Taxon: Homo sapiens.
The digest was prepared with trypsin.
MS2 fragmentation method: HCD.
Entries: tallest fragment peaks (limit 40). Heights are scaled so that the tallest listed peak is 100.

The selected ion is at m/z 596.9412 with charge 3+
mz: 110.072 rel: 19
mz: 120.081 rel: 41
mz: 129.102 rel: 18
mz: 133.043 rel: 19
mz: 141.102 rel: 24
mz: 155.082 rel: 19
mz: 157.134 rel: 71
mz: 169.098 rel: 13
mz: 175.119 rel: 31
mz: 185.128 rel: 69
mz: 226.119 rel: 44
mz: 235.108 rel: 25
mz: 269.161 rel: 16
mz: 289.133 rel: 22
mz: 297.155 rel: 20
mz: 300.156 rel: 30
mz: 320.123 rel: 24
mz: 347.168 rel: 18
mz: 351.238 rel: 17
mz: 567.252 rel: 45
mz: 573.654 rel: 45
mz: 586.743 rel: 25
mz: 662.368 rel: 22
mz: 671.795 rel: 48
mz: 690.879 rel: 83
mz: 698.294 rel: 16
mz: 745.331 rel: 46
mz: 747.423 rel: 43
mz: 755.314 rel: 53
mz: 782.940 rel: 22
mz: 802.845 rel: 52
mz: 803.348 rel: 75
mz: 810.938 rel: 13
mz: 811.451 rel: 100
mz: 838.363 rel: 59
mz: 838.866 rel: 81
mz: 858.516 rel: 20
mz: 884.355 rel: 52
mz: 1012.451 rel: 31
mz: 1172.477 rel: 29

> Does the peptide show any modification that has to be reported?
Yes. Modification entry: carbamidomethylation on C7.

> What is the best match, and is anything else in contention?
IADFGLC(+57.02)KEGMGYGDR (99%)

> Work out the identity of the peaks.
immonium F = 120.081, immonium C(cam) = 133.043, a_2 = 157.134, y_1 = 175.119, b_2 = 185.128, int. C(+57.02)K = 289.133, b_3 = 300.156, int. DFG = 320.123, y_3 = 347.168, y_5 = 567.252, y_10(2+) = 586.743, y_12(2+) = 671.795, y_6 = 698.294, y_13(2+) = 745.331, y_7 = 755.314, y_14(2+) = 802.845, y_14(2+) M+1 = 803.348, y_15(2+) = 838.363, y_15(2+) M+1 = 838.866, y_8 = 884.355, y_9 = 1012.451, y_10 = 1172.477

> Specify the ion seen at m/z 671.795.
The peak at m/z 671.795 belongs to y_12(2+), i.e. the last 12 residues (GLCKEGMGYGDR), charge 2+.